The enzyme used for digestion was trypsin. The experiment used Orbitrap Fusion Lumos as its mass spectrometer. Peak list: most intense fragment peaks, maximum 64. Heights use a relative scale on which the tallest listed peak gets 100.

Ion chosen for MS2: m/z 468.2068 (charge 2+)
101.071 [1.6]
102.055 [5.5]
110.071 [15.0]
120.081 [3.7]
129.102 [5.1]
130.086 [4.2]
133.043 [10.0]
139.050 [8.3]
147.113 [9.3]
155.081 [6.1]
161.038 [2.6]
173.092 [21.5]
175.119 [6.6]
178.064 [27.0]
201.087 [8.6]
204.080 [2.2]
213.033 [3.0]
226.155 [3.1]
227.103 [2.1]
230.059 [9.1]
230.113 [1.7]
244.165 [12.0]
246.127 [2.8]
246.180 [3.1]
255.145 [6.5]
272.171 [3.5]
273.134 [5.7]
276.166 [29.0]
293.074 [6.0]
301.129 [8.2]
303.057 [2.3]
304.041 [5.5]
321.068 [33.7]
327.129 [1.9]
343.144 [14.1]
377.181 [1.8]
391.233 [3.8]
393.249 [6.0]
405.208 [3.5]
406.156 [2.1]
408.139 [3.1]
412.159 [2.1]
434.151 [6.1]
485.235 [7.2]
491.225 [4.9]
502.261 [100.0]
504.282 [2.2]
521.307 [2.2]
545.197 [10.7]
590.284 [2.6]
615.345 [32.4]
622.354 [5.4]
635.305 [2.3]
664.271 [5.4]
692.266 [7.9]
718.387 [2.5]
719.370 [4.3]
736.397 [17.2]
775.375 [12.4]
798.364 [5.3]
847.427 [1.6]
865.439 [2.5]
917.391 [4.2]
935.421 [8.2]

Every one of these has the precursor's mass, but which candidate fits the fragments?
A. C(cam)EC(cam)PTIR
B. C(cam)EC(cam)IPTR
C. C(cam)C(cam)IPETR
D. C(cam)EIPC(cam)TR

Candidate C.

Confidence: 0.99
Fragment ions: 102.055 E immonium | 133.043 a1 | 175.119 y1 | 227.103 int PE | 276.166 y2 | 293.074 a2 | 303.057 b2-H2O | 321.068 b2 | 405.208 y3 | 406.156 a3 | 434.151 b3 | 485.235 y4-NH3 | 502.261 y4 | 615.345 y5 | 775.375 y6